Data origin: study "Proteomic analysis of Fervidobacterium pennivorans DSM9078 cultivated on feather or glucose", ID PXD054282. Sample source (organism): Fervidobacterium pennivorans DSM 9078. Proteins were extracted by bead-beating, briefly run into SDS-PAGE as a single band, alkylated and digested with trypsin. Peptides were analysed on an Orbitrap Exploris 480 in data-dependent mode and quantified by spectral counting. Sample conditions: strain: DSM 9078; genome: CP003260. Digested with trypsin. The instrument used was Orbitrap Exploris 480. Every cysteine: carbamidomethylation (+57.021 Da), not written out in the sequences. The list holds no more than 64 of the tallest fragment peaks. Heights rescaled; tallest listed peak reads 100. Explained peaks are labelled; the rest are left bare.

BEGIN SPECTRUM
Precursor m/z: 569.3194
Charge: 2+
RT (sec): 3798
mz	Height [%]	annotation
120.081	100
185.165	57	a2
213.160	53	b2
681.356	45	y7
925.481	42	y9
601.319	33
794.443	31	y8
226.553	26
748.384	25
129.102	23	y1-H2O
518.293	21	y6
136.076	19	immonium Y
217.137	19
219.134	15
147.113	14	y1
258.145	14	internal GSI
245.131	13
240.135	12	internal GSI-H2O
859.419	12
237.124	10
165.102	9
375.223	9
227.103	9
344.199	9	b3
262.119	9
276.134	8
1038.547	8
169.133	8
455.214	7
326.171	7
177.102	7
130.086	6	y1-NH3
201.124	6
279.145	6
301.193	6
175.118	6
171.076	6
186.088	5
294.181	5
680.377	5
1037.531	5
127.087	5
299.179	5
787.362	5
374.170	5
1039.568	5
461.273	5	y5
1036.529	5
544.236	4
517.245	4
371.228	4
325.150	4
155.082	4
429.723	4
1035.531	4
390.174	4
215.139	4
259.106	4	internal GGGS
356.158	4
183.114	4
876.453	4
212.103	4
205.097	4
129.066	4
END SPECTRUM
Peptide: VLMLYGGGSIK
Conf.: near certain, 99%
Calculated monoisotopic mass: 1136.6264 Da
Error: -1.9 ppm
Matched intensity: 43%
From protein: Fe-dependent oxidoreductase, alcohol dehydrogenase (Ferpe_1959, H9UER4)
Protein positions: 34-44
Precursor neutral mass: 1136.624 Da
Order taken from the database: V1-L2, G7-I10